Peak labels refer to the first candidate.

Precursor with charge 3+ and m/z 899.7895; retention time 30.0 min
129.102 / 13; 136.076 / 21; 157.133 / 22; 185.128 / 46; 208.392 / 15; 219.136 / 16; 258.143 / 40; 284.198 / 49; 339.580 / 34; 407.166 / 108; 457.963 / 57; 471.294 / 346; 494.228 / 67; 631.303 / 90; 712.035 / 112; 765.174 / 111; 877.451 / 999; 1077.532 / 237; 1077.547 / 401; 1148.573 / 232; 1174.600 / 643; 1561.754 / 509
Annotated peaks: 129.102 (y1-H2O) | 136.076 (immonium Y) | 157.133 (a2) | 185.128 (b2) | 258.143 (y2-NH3) | 284.198 (b3) | 407.166 (int. PGHD) | 471.294 (y4) | 877.451 (y8) | 1077.547 (b10) | 1148.573 (b11) | 1561.754 (b15-H2O)
Match: ALVAYHEVGHAIC[Carbamidomethyl]GTLQPGHDPVQK
Confidence: 90%
Mods: carbamidomethylation on C13; Chemical formula: C119H185N35O35S; Calculated monoisotopic mass: 2696.3493 Da; Backbone bonds with an ion: 6 of 24; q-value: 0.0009; Observed mass: 2696.347 Da; Order not shown by the fragments: A1-L2, A4-H10, I12-Q17, P18-D21, P22-K25

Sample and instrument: The analysed material came from Chlamydomonas reinhardtii. Sample details: material: cells, membrane-enriched pellet; treatment: UV-B; time: 16 h; medium: High Salt Medium. The proteins had been digested by trypsin. Mass spectrometer: Q Exactive HF.